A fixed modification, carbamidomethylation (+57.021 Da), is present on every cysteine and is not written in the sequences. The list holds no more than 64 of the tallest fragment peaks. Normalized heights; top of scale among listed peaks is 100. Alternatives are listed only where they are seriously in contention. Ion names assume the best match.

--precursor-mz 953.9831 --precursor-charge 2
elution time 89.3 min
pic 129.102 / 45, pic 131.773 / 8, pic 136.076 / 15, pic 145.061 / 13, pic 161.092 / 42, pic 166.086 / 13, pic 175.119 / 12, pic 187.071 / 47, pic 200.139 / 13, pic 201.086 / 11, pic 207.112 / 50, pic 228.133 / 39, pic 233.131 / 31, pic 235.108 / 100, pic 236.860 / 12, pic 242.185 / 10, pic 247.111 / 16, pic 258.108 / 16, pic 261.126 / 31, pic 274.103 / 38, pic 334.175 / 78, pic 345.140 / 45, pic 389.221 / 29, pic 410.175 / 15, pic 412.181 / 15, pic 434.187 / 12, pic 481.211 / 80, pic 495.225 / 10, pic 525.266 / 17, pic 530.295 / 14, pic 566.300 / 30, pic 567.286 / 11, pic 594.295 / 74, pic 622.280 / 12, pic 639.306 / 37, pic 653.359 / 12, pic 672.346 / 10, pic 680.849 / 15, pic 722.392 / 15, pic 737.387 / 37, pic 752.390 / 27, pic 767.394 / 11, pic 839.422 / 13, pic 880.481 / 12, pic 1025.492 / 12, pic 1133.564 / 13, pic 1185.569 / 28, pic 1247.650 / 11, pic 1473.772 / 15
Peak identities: 136.076 is Y immonium, 145.061 is int SG, 161.092 is y2+, 187.071 is int GE, 200.139 is int LN-CO, 201.086 is int EA, 207.112 is a2+, 228.133 is int LN, 233.131 is int M[Oxidation]L-CO, 235.108 is b2+, 242.185 is int LK, 247.111 is int VM[Oxidation], 258.108 is int QE, 261.126 is int M[Oxidation]L, 274.103 is int SGE, 334.175 is b3+, 345.140 is int SGEA, 389.221 is int M[Oxidation]LK, 410.175 is int YVM[Oxidation], 412.181 is int PGQE, 434.187 is y5+, 481.211 is b4+, 525.266 is int PGQEL, 530.295 is b5-CH4SO+, 566.300 is a5+, 567.286 is b10++, 594.295 is b5+, 639.306 is int PGQELN, 680.849 is b12++, 722.392 is b6+, 737.387 is b13++, 1133.564 is b10+, 1185.569 is y12+, 1473.772 is b13+
Sequences that fit:
1. AYVM[Oxidation]LKPGQELNLSGEAA (prob. 99%)
Modifications: oxidation on M4; Formula: C83H135N21O28S; Share of listed intensity explained: 83%; Cleavages seen: 9 of 17; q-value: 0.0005; Precursor neutral mass: 1905.952 Da; Residues whose order the peaks leave open: A1-Y2, P7-E10, L11-N12, S14-E16

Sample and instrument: For digestion, trypsin was used. Measurements were performed with Q Exactive HF as the instrument.